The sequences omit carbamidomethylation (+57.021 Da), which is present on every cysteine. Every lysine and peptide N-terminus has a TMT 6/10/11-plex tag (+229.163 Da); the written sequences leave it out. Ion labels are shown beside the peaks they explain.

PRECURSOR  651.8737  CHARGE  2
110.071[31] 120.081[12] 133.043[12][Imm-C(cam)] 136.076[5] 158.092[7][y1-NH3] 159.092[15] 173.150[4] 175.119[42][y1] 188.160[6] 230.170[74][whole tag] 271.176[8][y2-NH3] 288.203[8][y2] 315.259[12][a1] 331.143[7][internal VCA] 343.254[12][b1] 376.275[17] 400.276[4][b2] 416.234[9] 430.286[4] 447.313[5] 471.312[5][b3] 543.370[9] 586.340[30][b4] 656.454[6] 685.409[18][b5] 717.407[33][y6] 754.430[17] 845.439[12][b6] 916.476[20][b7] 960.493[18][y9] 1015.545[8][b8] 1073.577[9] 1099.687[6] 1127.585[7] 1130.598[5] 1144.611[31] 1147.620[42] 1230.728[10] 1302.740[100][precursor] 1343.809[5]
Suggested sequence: LGADVCAVLR
ID confidence: 99%
Competing matches: n/a
Formula: C53[13C]4H100N15[15N]O16S | Calculated mass: 1301.7328 Da | Precursor mass error: +0.0 ppm | Explained intensity: 63% | Backbone bonds with an ion: 9 of 9 | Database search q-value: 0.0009 | Source protein: Phosphomevalonate kinase (PMVK, Q15126) | Organism: Homo sapiens | Measured neutral mass: 1301.733 Da

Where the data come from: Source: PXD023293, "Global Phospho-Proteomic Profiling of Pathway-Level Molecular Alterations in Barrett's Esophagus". Biological source: Homo sapiens. Sample details: material: esophageal biopsy; multiplexed: Barrett's esophagus, paired adjacent normal and non-Barrett's control biopsies. Protein digestion was performed with trypsin. Note that the instrument was Q Exactive HF-X. Where isotope peaks gave a fragment's charge, it was converted to its singly charged m/z.